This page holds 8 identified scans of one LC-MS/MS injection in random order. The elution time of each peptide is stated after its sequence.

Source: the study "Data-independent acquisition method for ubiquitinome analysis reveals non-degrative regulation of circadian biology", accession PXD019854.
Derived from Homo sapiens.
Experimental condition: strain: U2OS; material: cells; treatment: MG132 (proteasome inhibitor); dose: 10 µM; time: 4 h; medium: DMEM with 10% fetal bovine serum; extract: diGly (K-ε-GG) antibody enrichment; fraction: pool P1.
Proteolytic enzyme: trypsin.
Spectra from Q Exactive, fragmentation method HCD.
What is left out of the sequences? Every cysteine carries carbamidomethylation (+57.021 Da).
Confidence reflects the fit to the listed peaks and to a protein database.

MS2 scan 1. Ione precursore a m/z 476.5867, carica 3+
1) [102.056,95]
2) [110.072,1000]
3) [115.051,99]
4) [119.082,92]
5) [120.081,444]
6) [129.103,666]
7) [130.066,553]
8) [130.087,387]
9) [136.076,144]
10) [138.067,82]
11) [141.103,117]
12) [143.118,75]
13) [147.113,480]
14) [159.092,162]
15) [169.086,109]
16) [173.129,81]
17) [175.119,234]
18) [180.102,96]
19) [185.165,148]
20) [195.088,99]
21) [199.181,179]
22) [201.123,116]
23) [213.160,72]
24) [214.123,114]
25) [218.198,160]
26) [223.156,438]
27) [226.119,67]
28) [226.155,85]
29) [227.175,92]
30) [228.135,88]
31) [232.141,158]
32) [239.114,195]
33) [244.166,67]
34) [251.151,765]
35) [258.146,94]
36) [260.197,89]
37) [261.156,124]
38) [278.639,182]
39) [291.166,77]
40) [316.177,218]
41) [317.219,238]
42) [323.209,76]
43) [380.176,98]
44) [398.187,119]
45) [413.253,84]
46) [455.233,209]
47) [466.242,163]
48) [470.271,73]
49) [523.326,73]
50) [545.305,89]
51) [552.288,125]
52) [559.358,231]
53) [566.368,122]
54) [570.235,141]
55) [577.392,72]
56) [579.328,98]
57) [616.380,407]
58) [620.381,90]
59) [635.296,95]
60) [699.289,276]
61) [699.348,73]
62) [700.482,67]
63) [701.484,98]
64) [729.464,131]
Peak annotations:
110.072: imm H
251.151: b2
129.103: y1-H2O
147.113: y1
223.156: a2
616.380: y5
130.087: y1-NH3
699.289: b5
317.219: y3
559.358: y4
159.092: imm W
729.464: y6
398.187: b3
380.176: b3-H2O
635.296: b5-CH4SO
260.197: y2
413.253: int LGK[GG]
470.271: int LGK[GG]G
Suggested sequence: HLM[Oxidation]WDLGK[GG]GLK [99%]
Recorded at 61.7 min

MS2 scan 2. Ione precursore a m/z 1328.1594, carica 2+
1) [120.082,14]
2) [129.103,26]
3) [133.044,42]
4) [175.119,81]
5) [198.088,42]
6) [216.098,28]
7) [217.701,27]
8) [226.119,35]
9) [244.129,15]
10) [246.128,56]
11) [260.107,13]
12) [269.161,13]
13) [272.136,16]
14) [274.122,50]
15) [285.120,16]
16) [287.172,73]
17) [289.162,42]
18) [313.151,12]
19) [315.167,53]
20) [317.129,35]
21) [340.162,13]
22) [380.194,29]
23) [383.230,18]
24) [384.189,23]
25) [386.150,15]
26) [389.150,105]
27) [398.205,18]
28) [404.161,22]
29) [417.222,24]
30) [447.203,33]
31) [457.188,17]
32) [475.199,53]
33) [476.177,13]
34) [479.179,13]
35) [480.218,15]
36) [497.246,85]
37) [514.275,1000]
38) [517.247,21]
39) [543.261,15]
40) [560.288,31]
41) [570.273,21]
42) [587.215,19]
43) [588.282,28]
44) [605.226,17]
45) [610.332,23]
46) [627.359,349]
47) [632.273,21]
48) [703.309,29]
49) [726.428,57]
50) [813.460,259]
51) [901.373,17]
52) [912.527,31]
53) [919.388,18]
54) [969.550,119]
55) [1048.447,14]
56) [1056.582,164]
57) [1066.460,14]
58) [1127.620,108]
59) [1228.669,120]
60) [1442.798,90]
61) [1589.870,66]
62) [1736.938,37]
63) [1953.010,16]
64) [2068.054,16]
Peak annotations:
514.275: y4
627.359: y5
813.460: y7
1056.582: y10
1228.669: y12
969.550: y9
1127.620: y11
389.150: int CID
1442.798: y14
497.246: y4-NH3
175.119: y1
287.172: a4
1589.870: y15
726.428: y6
246.128: int CI-CO
315.167: b4
475.199: b5
274.122: int CI
289.162: y2
133.044: imm C(cam)
198.088: b3-H2O
1736.938: y16
317.129: int GVC
226.119: int PQ
447.203: a5
560.288: a6
912.527: y8
703.309: b7
588.282: b6
216.098: b3
417.222: y3
610.332: y5-NH3
404.161: int SGVC
570.273: b6-H2O
919.388: b9
457.188: b5-H2O
901.373: b9-H2O
272.136: y2-NH3
2068.054: y19
1953.010: y18
244.129: int SGV
1066.460: b10
1048.447: b10-H2O
120.082: imm F
340.162: int PQN
479.179: int DSEF
260.107: int VC
Suggested sequence: ASGVCIDSEFFLTTASGVSVLPQNR [99%]
Recorded at 93.3 min

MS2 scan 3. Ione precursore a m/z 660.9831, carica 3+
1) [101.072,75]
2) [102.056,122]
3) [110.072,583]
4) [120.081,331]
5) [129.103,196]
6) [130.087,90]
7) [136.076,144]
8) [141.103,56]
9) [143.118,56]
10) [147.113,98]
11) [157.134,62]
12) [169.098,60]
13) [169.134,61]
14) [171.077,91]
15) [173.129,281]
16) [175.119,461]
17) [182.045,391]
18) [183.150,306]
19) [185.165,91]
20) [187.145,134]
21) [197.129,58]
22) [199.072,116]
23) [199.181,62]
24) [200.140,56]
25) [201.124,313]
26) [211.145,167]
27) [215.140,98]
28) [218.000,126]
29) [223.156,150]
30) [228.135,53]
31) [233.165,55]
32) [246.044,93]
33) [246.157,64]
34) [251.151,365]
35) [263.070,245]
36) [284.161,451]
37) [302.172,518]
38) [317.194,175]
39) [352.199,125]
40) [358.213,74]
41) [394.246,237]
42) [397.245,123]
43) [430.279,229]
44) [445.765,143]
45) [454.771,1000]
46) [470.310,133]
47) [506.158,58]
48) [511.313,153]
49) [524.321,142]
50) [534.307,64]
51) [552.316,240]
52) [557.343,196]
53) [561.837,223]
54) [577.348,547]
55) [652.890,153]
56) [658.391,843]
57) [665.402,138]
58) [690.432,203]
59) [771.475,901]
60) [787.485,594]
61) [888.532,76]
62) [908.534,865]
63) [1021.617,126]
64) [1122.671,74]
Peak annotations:
787.485: y7
577.348: y5
175.119: y1
120.081: imm F
263.070: b2
394.246: y7++
430.279: y4
690.432: y6
317.194: y3
102.056: imm E
199.072: b2-CH4SO
888.532: y8
101.072: imm Q
358.213: int PLF
246.157: y2
506.158: b4
Suggested sequence: DM[Oxidation]QDSK[GG]EETPLFLAAR [99%]
Recorded at 69.6 min

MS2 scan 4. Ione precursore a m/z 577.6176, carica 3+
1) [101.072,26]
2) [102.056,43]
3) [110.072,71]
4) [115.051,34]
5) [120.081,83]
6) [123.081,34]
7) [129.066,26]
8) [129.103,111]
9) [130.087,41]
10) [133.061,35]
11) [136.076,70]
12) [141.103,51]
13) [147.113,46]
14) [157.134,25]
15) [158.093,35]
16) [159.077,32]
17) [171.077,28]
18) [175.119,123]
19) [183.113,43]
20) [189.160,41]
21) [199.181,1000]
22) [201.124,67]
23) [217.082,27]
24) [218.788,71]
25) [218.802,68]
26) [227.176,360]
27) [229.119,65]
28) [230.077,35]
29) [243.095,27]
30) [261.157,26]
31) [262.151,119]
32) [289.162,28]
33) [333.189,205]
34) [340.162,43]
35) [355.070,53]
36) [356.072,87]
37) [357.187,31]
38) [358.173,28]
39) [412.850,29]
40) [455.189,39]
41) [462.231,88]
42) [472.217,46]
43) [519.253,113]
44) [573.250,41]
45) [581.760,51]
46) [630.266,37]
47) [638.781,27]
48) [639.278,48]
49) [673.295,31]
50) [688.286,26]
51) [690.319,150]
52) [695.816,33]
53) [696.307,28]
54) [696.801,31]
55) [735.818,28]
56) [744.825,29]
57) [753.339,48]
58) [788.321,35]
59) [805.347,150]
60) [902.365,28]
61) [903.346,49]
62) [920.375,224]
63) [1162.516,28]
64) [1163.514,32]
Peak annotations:
199.181: a2
227.176: b2
920.375: y9
333.189: y3
690.319: y7
805.347: y8
175.119: y1
262.151: y2
519.253: y5
462.231: y4
201.124: int LD-CO
229.119: int LD
581.760: y10++
903.346: y9-NH3
472.217: int DNK[GG]
102.056: imm E
573.250: y10-NH3++
630.266: y11-NH3++
230.077: int DN
158.093: y1-NH3
788.321: y8-NH3
115.051: int GG
159.077: int AS
1163.514: y10 isotope
357.187: int NK[GG]
673.295: y7-NH3
902.365: y9-H2O
1162.516: y10
358.173: int K[GG]D
638.781: y11++
Suggested sequence: LLLDNK[GG]DDNGGEASR [99%]
Recorded at 34.9 min

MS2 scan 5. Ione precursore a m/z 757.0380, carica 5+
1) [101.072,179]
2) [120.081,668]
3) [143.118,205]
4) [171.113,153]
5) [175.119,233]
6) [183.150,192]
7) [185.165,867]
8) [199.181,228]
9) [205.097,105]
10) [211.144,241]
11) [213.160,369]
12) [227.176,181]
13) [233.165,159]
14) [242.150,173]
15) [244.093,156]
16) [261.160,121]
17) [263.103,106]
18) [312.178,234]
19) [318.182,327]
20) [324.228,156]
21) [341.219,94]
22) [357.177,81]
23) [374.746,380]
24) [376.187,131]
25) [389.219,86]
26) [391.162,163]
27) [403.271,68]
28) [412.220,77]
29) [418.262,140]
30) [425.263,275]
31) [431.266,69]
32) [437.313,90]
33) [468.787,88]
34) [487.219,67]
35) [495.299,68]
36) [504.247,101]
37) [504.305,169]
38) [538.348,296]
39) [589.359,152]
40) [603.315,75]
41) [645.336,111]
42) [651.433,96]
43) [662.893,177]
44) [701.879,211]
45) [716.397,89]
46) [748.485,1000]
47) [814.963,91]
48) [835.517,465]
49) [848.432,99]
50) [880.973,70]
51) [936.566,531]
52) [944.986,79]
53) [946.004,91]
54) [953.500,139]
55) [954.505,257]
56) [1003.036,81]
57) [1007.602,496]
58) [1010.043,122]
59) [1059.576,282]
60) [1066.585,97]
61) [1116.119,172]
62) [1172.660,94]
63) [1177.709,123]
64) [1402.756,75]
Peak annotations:
748.485: y6
185.165: a2
120.081: imm F
936.566: y8
1007.602: y9
835.517: y7
374.746: y6++
213.160: b2
318.182: int IFG
538.348: y4
1059.576: b18++
425.263: y3
954.505: b16++
211.144: int PL
312.178: y2
175.119: y1
199.181: int II-CO
143.118: int GI-CO
183.150: int PL-CO
227.176: int II
101.072: imm Q
662.893: y12++
242.150: int LQ
1116.119: b19++
504.305: y9++
391.162: int QDF
233.165: int FI-CO
244.093: int QD
324.228: int PLI
171.113: int GI
589.359: y11++
418.262: y7++
376.187: int DFI
1177.709: y11
261.160: int FI
263.103: int DF
205.097: int FG
504.247: int LQDF
651.433: y5
1172.660: b20++
341.219: b3
437.313: int PLIL
716.397: b6
468.787: y8++
389.219: int FGIA
357.177: int LQD
1003.036: b17++
603.315: b5
880.973: b15++
431.266: int LIFG
495.299: y9-H2O++
Suggested sequence: VLQDFIIISSQHLHEFPLILIFGIATSPIIIHR [99%]
Recorded at 111.9 min

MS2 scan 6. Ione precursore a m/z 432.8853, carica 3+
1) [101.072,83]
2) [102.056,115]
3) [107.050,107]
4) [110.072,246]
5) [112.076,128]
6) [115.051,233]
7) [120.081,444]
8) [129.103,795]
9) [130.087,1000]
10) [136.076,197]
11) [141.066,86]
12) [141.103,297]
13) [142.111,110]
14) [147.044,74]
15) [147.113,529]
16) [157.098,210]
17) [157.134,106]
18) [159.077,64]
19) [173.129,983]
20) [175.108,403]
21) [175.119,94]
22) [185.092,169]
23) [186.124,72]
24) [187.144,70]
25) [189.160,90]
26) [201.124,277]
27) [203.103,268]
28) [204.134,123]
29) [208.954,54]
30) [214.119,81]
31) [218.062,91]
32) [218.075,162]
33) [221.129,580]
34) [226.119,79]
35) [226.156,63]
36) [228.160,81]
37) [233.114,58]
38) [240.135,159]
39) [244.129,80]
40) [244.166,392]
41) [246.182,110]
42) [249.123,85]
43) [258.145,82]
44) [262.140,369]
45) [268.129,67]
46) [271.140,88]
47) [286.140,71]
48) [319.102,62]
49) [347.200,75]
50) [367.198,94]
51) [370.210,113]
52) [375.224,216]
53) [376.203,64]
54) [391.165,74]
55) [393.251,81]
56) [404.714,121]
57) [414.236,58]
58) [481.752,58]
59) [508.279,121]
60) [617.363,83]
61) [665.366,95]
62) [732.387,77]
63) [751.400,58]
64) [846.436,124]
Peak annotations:
130.087: y1-NH3
129.103: y1-H2O
147.113: y1
120.081: imm F
175.108: a2
262.140: y2
203.103: b2
375.224: y3
185.092: b2-H2O
846.436: y6
617.363: y4
244.129: y2-H2O
732.387: y5
286.140: b3-H2O
Suggested sequence: TTTFNDK[GG]IDK [99%]
Recorded at 26.6 min

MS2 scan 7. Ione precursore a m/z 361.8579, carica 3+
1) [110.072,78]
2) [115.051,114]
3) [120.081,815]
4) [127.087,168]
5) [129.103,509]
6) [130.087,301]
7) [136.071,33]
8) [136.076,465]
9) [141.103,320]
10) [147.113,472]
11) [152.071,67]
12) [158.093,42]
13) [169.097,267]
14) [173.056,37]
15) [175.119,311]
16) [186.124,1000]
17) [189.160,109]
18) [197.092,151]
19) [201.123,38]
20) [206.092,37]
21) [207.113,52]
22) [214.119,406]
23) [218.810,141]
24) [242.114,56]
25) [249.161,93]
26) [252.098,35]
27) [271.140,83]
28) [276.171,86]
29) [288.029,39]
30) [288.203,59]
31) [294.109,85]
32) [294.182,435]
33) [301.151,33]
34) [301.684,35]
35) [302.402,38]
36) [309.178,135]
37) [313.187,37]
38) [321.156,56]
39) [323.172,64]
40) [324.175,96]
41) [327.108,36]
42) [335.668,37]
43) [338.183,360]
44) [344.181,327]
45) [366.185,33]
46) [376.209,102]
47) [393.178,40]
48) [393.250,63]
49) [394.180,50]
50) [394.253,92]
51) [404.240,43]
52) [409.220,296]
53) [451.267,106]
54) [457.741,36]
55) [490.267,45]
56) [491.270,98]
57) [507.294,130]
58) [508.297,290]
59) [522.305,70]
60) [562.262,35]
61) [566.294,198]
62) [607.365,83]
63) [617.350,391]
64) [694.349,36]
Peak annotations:
120.081: imm F
136.076: imm Y
338.183: y2
175.119: y1
409.220: y3
522.305: y4
321.156: y2-NH3
158.093: y1-NH3
694.349: y6
562.262: b4
Suggested sequence: FK[GG]GDLAYR [99%]
Recorded at 31.3 min

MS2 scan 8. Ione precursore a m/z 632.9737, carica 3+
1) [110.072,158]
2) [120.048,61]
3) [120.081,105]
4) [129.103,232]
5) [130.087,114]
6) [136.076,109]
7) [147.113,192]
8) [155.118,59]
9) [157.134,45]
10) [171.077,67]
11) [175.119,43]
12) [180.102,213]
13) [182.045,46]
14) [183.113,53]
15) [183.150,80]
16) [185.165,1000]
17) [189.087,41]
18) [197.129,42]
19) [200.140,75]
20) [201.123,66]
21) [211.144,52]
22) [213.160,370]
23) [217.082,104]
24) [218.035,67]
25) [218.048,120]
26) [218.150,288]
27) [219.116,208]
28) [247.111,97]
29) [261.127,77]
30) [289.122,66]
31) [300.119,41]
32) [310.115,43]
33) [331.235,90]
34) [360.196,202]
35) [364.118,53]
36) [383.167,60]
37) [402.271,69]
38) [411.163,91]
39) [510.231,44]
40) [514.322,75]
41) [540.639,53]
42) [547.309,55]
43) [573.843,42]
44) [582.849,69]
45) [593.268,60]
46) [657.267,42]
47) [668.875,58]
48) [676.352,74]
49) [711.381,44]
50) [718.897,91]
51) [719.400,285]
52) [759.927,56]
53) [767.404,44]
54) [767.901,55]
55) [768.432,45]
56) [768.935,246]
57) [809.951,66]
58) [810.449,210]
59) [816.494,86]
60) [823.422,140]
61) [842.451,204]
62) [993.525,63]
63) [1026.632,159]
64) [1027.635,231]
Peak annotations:
218.150: y2
129.103: y1-H2O
147.113: y1
823.422: y7
130.087: y1-NH3
120.081: imm F
217.082: b2
331.235: y3
200.140: y2-H2O
676.352: y6
201.123: y2-NH3
993.525: y9
547.309: y5
767.901: y13++ isotope
364.118: b3
767.404: y13++
189.087: a2
300.119: b3-CH4SO
Suggested sequence: TDM[Oxidation]PSNK[GG]GIFEDTIAK [99%]
Recorded at 55.0 min